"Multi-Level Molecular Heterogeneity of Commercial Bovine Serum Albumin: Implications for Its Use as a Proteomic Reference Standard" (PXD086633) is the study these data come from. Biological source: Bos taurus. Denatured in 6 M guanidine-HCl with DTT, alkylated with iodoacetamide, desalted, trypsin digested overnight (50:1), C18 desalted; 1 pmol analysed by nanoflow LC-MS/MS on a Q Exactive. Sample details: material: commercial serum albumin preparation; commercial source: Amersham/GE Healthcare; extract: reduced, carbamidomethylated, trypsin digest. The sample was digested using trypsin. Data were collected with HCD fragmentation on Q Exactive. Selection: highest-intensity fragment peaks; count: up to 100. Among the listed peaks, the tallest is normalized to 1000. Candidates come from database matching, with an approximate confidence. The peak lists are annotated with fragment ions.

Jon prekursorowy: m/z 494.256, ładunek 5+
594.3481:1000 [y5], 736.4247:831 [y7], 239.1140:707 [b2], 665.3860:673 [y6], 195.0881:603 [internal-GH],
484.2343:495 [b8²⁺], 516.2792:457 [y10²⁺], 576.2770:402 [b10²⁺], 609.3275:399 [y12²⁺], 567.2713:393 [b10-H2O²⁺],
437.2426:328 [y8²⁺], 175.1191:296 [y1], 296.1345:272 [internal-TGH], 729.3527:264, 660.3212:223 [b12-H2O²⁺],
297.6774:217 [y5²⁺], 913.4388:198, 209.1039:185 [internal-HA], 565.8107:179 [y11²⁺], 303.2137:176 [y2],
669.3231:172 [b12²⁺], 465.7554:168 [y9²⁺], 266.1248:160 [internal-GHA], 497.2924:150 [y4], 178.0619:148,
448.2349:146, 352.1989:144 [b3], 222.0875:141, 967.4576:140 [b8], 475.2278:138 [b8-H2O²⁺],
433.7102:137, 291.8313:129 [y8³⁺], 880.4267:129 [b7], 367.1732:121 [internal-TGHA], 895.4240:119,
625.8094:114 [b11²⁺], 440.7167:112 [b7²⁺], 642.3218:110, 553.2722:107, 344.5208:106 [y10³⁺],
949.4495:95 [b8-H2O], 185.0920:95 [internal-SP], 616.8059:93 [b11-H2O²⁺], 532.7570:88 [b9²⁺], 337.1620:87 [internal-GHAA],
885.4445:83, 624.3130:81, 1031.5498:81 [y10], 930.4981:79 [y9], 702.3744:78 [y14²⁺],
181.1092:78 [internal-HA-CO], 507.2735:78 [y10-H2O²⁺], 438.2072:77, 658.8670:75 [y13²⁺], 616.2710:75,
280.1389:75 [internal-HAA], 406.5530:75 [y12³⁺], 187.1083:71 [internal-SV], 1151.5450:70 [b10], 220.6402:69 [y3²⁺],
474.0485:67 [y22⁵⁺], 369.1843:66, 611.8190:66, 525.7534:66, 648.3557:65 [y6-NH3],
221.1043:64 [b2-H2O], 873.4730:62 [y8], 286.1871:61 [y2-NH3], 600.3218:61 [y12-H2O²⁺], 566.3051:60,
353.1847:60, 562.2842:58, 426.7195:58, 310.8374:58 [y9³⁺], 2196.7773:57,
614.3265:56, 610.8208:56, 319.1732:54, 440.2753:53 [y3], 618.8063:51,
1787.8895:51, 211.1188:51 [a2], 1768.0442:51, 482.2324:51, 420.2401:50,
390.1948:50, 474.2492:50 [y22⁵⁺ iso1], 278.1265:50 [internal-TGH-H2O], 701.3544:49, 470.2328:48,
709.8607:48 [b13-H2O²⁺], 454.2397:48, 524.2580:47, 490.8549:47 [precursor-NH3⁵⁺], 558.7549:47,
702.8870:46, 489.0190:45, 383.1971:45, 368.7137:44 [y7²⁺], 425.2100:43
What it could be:
#1 THLDRQESPSVSVTGHAAPGHKR [near certain]
PTMs: none; Share of listed intensity explained: 79%; Cleavages seen: 19 of 22; Protein: Zinc-alpha-2-glycoprotein (AZGP1, Q3ZCH5); Organism: Bos taurus